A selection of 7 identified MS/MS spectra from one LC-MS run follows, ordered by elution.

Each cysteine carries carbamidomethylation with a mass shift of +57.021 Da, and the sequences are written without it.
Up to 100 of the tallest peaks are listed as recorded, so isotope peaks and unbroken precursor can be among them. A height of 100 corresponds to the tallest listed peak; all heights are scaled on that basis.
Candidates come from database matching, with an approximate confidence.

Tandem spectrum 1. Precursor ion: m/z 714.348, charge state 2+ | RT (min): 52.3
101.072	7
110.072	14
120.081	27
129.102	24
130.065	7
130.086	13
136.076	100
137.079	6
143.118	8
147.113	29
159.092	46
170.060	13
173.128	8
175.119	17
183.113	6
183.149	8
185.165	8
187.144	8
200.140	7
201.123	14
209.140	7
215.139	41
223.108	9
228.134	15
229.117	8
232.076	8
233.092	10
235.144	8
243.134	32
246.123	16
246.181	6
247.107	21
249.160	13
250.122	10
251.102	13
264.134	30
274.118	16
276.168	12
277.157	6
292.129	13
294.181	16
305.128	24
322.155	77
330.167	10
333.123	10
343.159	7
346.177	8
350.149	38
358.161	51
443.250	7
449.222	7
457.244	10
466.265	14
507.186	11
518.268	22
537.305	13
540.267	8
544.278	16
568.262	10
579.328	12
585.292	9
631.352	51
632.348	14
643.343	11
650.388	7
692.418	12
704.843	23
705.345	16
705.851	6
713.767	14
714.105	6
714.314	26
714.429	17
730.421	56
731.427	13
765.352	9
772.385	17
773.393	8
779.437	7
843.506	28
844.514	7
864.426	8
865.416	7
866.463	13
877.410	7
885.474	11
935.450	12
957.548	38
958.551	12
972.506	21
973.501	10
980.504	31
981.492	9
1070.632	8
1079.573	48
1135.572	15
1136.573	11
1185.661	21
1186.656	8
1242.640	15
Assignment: QYYSLEVSYFK isolated at M+1 (99%)
Peak identities: [(101.072, "a_1"), (120.081, "F immonium"), (129.102, "y_1-H2O"), (130.086, "y_1-NH3"), (136.076, "Y immonium"), (137.079, "Y immonium M+1"), (147.113, "y_1"), (264.134, "a_2"), (274.118, "b_2-H2O"), (276.168, "y_2-H2O"), (277.157, "y_2-NH3"), (292.129, "b_2"), (294.181, "y_2"), (330.167, "internal SLE"), (457.244, "y_3"), (544.278, "y_4"), (643.343, "y_5"), (704.843, "p-H2O++"), (705.345, "p-H2O++ M+1"), (705.851, "p-H2O++ M+2"), (772.385, "y_6"), (773.393, "y_6 M+1"), (865.416, "b_7-H2O"), (885.474, "y_7"), (972.506, "y_8"), (973.501, "y_8 M+1"), (1135.572, "y_9"), (1136.573, "y_9 M+1")]

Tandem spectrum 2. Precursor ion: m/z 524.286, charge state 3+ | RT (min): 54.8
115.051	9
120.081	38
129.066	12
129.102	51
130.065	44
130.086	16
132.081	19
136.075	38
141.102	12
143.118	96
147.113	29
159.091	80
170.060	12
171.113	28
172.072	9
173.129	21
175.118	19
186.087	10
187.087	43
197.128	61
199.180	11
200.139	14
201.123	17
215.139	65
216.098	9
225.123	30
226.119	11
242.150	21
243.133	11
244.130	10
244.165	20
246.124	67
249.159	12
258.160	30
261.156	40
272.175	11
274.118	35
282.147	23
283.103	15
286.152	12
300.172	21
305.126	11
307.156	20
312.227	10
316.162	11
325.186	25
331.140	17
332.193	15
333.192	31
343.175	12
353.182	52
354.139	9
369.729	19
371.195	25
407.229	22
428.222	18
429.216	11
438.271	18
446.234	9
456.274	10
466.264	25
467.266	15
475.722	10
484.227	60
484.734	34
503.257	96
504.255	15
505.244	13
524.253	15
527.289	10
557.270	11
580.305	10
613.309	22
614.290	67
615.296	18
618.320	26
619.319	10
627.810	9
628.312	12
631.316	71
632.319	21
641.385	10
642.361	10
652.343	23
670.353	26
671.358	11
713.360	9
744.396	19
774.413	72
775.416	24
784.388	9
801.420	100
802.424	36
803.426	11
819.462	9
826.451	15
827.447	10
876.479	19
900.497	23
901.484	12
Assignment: EIGAIWVGIQGNANK isolated at M+1 (99%)
Peak identities: [(129.102, "y_1-H2O"), (130.086, "y_1-NH3"), (147.113, "y_1"), (159.091, "W immonium"), (215.139, "a_2"), (225.123, "b_2-H2O"), (242.150, "internal IGA"), (243.133, "b_2"), (244.130, "y_2-NH3"), (261.156, "y_2"), (282.147, "b_3-H2O"), (316.162, "y_6++"), (332.193, "y_3"), (343.175, "internal WVG"), (353.182, "b_4-H2O"), (371.195, "b_4"), (428.222, "y_4-H2O"), (429.216, "y_4-NH3"), (446.234, "y_4"), (466.264, "b_5-H2O"), (467.266, "b_5-H2O M+1"), (503.257, "y_5"), (504.255, "y_5 M+1"), (614.290, "y_6-NH3"), (615.296, "y_6-NH3 M+1"), (631.316, "y_6"), (632.319, "y_6 M+1"), (642.361, "a_6"), (652.343, "b_6-H2O"), (670.353, "b_6"), (671.358, "b_6 M+1"), (744.396, "y_7"), (784.388, "y_8-NH3"), (801.420, "y_8"), (802.424, "y_8 M+1"), (803.426, "y_8 M+2"), (826.451, "b_8"), (900.497, "y_9")]

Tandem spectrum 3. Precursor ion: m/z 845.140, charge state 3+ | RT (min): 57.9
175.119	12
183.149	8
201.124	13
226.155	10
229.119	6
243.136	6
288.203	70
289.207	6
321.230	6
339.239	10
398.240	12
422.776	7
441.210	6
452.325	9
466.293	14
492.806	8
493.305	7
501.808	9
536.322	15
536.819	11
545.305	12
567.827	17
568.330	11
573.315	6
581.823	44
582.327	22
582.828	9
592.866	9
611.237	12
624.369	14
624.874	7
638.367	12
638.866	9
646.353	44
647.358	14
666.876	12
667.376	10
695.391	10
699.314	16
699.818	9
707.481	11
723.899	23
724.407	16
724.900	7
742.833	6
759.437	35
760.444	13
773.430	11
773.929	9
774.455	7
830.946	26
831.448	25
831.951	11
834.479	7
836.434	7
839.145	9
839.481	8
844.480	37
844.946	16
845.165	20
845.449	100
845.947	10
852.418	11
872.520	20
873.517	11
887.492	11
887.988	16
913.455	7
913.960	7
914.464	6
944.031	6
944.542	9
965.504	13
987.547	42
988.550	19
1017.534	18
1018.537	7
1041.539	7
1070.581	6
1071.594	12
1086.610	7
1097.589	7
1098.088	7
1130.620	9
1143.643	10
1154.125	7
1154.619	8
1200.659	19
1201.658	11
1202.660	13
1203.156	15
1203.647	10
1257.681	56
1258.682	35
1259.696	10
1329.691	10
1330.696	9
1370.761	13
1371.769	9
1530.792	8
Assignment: KPILAAIHSACIGGGVDLITAADIR isolated at M+1 (99%)
Peak identities: [(175.119, "y_1"), (201.124, "internal DL-CO"), (226.155, "b_2"), (229.119, "internal DL"), (288.203, "y_2"), (289.207, "y_2 M+1"), (321.230, "b_3-H2O"), (339.239, "b_3"), (422.776, "b_8++"), (452.325, "b_4"), (466.293, "b_9++"), (492.806, "b_10-H2O++"), (493.305, "b_10-H2O++ M+1"), (501.808, "b_10++"), (545.305, "y_5"), (573.315, "b_11-NH3++"), (581.823, "b_11++"), (582.327, "b_11++ M+1"), (582.828, "b_11++ M+2"), (638.367, "b_12++"), (638.866, "b_12++ M+1"), (646.353, "y_6"), (647.358, "y_6 M+1"), (666.876, "b_13++"), (667.376, "b_13++ M+1"), (695.391, "b_14++"), (707.481, "b_7"), (723.899, "b_15++"), (724.407, "b_15++ M+1"), (759.437, "y_7"), (760.444, "y_7 M+1"), (773.430, "b_16++"), (773.929, "b_16++ M+1"), (830.946, "b_17++"), (831.448, "b_17++ M+1"), (831.951, "b_17++ M+2"), (836.434, "y_17-NH3++"), (872.520, "y_8"), (873.517, "y_8 M+1"), (887.492, "b_18++"), (887.988, "b_18++ M+1"), (913.455, "y_18++"), (913.960, "y_18++ M+1"), (914.464, "y_18++ M+2"), (944.031, "b_19++"), (987.547, "y_9"), (988.550, "y_9 M+1"), (1086.610, "y_10"), (1097.589, "y_22++"), (1098.088, "y_22++ M+1"), (1143.643, "y_11"), (1154.125, "y_23++"), (1154.619, "y_23++ M+1"), (1200.659, "y_12"), (1201.658, "y_12 M+1"), (1202.660, "y_24++"), (1203.156, "y_24++ M+1"), (1257.681, "y_13"), (1258.682, "y_13 M+1"), (1370.761, "y_14"), (1371.769, "y_14 M+1"), (1530.792, "y_15")]

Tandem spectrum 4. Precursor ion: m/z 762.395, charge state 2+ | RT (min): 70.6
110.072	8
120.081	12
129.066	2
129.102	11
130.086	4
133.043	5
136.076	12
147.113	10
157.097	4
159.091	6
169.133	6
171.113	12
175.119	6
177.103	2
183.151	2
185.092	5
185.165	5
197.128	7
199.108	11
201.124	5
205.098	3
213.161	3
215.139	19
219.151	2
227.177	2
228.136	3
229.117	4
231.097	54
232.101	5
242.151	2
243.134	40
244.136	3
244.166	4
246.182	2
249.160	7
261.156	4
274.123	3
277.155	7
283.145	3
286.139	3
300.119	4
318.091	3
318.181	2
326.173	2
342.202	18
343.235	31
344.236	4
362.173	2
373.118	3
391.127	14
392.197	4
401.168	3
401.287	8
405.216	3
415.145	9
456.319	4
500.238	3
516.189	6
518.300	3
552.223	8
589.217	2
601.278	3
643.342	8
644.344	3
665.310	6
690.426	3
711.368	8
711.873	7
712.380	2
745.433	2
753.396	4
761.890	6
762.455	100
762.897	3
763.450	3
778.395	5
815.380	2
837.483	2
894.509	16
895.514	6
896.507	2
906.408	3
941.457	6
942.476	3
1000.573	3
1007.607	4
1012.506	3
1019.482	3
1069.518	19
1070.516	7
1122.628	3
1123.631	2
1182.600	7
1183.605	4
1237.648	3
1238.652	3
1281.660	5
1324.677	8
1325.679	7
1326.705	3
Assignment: TPSDDIGFSFLPVK isolated at M+1 (99%)
Peak identities: [(120.081, "F immonium"), (129.102, "y_1-H2O"), (130.086, "y_1-NH3"), (147.113, "y_1"), (171.113, "a_2"), (199.108, "b_2"), (246.182, "y_2"), (286.139, "b_3"), (300.119, "internal PSD"), (318.091, "internal SDD"), (318.181, "internal IGF"), (343.235, "y_3"), (344.236, "y_3 M+1"), (401.168, "b_4"), (405.216, "internal IGFS"), (415.145, "internal PSDD"), (456.319, "y_4"), (516.189, "b_5"), (690.426, "y_6"), (711.368, "y_13++"), (711.873, "y_13++ M+1"), (712.380, "y_13++ M+2"), (761.890, "p++"), (837.483, "y_7"), (894.509, "y_8"), (895.514, "y_8 M+1"), (1007.607, "y_9"), (1122.628, "y_10"), (1123.631, "y_10 M+1"), (1237.648, "y_11"), (1238.652, "y_11 M+1"), (1324.677, "y_12"), (1325.679, "y_12 M+1")]

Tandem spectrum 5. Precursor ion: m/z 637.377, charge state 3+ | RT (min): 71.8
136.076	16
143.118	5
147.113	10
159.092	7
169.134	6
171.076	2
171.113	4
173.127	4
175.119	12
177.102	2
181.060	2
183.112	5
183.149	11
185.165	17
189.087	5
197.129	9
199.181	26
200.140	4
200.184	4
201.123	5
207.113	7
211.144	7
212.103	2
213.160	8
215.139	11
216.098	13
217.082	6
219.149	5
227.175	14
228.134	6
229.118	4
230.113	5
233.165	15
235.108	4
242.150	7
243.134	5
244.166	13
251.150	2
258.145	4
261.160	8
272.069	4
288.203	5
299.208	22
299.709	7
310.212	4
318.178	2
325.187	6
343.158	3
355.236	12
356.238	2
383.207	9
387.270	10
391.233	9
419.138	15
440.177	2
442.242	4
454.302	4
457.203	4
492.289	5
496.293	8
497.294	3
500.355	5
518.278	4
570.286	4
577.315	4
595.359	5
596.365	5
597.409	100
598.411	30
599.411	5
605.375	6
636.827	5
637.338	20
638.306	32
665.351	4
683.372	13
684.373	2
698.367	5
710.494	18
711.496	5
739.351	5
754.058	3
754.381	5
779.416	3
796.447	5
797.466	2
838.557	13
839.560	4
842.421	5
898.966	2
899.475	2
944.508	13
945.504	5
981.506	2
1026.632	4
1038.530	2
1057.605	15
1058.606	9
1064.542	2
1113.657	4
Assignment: IIQVNDLSSTQLPIVIR isolated at M+1 (99%)
Peak identities: [(171.076, "internal ST-H2O"), (173.127, "internal LS-CO"), (175.119, "y_1"), (183.112, "internal LS-H2O"), (183.149, "internal LP-CO"), (185.165, "internal IV-CO"), (189.087, "internal ST"), (199.181, "a_2"), (200.140, "internal QV-CO"), (200.184, "a_2 M+1"), (201.123, "internal LS"), (211.144, "internal LP"), (212.103, "internal TQ-H2O"), (213.160, "internal IV"), (227.175, "b_2"), (228.134, "internal QV"), (229.118, "internal DL"), (230.113, "internal TQ"), (242.150, "internal IQ"), (288.203, "y_2"), (299.208, "y_5++"), (299.709, "y_5++ M+1"), (310.212, "internal PIV"), (355.236, "b_3"), (356.238, "b_3 M+1"), (387.270, "y_3"), (454.302, "b_4"), (457.203, "internal QVND"), (500.355, "y_4"), (597.409, "y_5"), (598.411, "y_5 M+1"), (599.411, "y_5 M+2"), (683.372, "b_6"), (684.373, "b_6 M+1"), (710.494, "y_6"), (711.496, "y_6 M+1"), (796.447, "b_7"), (838.557, "y_7"), (839.560, "y_7 M+1"), (1026.632, "y_9"), (1113.657, "y_10")]

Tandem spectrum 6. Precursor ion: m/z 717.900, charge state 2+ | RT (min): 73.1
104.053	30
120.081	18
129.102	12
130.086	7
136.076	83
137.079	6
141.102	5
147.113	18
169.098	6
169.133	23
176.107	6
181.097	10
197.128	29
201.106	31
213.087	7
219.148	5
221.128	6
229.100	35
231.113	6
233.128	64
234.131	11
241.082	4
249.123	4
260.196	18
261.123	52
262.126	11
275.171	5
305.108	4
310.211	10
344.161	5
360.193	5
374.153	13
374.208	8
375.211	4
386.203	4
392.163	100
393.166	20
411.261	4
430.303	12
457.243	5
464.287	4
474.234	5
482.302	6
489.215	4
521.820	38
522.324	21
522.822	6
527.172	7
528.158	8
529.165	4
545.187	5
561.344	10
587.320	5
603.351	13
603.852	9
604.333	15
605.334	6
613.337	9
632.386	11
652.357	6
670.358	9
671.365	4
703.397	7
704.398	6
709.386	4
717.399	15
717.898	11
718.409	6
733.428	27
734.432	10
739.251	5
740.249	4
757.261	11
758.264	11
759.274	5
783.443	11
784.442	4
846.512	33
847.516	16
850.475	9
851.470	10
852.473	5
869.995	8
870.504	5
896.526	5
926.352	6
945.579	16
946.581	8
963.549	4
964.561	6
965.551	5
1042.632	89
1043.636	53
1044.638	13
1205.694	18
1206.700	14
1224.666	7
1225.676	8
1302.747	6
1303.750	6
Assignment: MPYPVITAMGILK isolated at M+1 (99%)
Peak identities: [(104.053, "M immonium"), (129.102, "y_1-H2O"), (130.086, "y_1-NH3"), (136.076, "Y immonium"), (137.079, "Y immonium M+1"), (147.113, "y_1"), (169.133, "internal PV-CO"), (197.128, "internal PV"), (201.106, "a_2"), (229.100, "b_2"), (233.128, "internal PY-CO"), (234.131, "internal PY-CO M+1"), (260.196, "y_2"), (261.123, "internal PY"), (262.126, "internal PY M+1"), (310.211, "internal PVI"), (360.193, "internal YPV"), (374.153, "b_3-H2O"), (392.163, "b_3"), (393.166, "b_3 M+1"), (411.261, "internal PVIT"), (430.303, "y_4"), (457.243, "internal PYPV"), (464.287, "y_9-H2O++"), (489.215, "b_4"), (521.820, "y_10++"), (522.324, "y_10++ M+1"), (522.822, "y_10++ M+2"), (561.344, "y_5"), (603.351, "y_11++"), (603.852, "y_11++ M+1"), (613.337, "internal PVITAM"), (632.386, "y_6"), (717.399, "p++"), (717.898, "p++ M+1"), (733.428, "y_7"), (734.432, "y_7 M+1"), (846.512, "y_8"), (847.516, "y_8 M+1"), (945.579, "y_9"), (946.581, "y_9 M+1"), (1042.632, "y_10"), (1043.636, "y_10 M+1"), (1044.638, "y_10 M+2"), (1205.694, "y_11"), (1206.700, "y_11 M+1"), (1302.747, "y_12"), (1303.750, "y_12 M+1")]

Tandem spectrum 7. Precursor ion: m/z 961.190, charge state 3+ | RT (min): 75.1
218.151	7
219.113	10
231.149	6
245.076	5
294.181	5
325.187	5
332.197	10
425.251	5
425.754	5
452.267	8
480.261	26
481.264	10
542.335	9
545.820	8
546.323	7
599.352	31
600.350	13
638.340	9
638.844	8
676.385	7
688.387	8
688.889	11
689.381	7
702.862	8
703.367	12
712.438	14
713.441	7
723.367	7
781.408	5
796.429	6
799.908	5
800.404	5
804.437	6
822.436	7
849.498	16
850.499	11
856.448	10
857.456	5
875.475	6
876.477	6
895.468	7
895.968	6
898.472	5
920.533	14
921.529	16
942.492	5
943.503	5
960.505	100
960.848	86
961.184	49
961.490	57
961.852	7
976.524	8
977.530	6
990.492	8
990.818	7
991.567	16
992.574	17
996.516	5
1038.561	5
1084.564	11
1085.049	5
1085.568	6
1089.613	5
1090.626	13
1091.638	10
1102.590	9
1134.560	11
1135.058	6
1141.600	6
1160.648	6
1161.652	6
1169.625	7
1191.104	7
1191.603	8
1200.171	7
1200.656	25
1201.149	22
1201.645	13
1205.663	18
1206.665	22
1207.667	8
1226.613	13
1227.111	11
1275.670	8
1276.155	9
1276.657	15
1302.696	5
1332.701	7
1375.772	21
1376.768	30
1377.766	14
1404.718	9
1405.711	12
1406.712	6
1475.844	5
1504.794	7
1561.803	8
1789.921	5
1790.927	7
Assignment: KFGFPVGAATLADEVGIDVAAHIGPNLAK isolated at M+3 (99%)
Peak identities: [(218.151, "y_2"), (325.187, "internal PNL"), (425.251, "y_8++"), (425.754, "y_8++ M+1"), (452.267, "a_4"), (480.261, "b_4"), (481.264, "b_4 M+1"), (542.335, "y_5"), (545.820, "y_11++"), (546.323, "y_11++ M+1"), (599.352, "y_6"), (600.350, "y_6 M+1"), (638.340, "b_13++"), (638.844, "b_13++ M+1"), (676.385, "b_6"), (688.387, "y_14++"), (688.889, "y_14++ M+1"), (702.862, "b_14++"), (703.367, "b_14++ M+1"), (712.438, "y_7"), (713.441, "y_7 M+1"), (804.437, "b_8"), (849.498, "y_8"), (850.499, "y_8 M+1"), (875.475, "b_9"), (876.477, "b_9 M+1"), (895.468, "y_18++"), (895.968, "y_18++ M+1"), (920.533, "y_9"), (921.529, "y_9 M+1"), (943.503, "y_19-NH3++"), (976.524, "b_10"), (977.530, "b_10 M+1"), (991.567, "y_10"), (992.574, "y_10 M+1"), (1089.613, "b_11"), (1090.626, "y_11"), (1091.638, "y_11 M+1"), (1160.648, "b_12"), (1161.652, "b_12 M+1"), (1200.171, "y_25++"), (1205.663, "y_12"), (1206.665, "y_12 M+1"), (1207.667, "y_12 M+2"), (1375.772, "y_14"), (1376.768, "y_14 M+1"), (1377.766, "y_14 M+2"), (1404.718, "b_14"), (1405.711, "b_14 M+1"), (1406.712, "b_14 M+2"), (1789.921, "y_18"), (1790.927, "y_18 M+1")]

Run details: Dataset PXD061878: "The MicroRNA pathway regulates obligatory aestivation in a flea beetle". Organism: Psylliodes chrysocephalus. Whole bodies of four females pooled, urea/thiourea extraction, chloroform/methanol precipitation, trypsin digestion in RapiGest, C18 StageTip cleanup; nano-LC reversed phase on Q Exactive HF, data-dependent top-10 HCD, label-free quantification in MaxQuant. Sample conditions: material: whole body, adult females (pool of 4). Protein digestion was performed with trypsin. Acquired with HCD fragmentation.